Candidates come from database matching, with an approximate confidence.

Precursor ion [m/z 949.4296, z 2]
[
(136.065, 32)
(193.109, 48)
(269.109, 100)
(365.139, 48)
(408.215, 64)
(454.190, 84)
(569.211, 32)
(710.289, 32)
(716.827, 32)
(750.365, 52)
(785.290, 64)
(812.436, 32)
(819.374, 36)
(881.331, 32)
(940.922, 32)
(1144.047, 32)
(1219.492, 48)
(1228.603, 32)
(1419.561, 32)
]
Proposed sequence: HMNADTDYSIAEAAFNK - 99%
Monoisotopic mass: 1896.8312 Da | Matched intensity: 64% | Organism: Escherichia coli | Neutral mass: 1896.845 Da
Annotation:
269.109: b2
365.139: b3-H2O
454.190: b4
569.211: b5
710.289: b13++
750.365: y7
785.290: b7
940.922: precursor-NH3++
1219.492: b11
1228.603: y11
1419.561: b13

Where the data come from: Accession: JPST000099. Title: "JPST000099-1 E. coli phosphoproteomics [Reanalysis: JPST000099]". Species of origin: Escherichia coli. Sample conditions: extract: phosphopeptide enrichment. The enzyme used for digestion was trypsin. Instrument used: TripleTOF 5600.